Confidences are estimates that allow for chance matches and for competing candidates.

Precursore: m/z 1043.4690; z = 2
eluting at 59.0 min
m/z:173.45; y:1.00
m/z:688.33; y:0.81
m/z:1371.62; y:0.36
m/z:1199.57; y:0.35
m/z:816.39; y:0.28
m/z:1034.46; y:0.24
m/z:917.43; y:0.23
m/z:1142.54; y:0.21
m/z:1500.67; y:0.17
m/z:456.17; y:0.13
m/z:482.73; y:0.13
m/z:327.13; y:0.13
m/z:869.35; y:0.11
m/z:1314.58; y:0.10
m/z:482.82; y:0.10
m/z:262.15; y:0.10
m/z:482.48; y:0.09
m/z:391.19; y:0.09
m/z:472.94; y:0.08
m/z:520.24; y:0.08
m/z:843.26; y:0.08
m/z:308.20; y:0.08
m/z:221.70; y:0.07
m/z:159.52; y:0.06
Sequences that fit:
1) QSGAELEGN[Deamidated]GPQTGAPAEESR	0.99
Modified residues: deamidation on N9 | Chemical formula: C83H132N26O37 | Bonds covered: 10 of 20
Fragment assignments: 262.15 (y2) | 327.13 (b4-NH3) | 391.19 (y3) | 456.17 (b5-NH3) | 520.24 (y4) | 688.33 (y6) | 816.39 (y8) | 917.43 (y9) | 1034.46 (parent-H2O^2) | 1142.54 (y11) | 1199.57 (y12) | 1314.58 (y13) | 1371.62 (y14)

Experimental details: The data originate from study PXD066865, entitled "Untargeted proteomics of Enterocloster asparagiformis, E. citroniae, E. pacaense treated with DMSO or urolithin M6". Sample conditions: material: cell lysate; treatment: vehicle (DMSO); time: 4 h. Enzyme: trypsin. Instrument for these spectra: Orbitrap Fusion.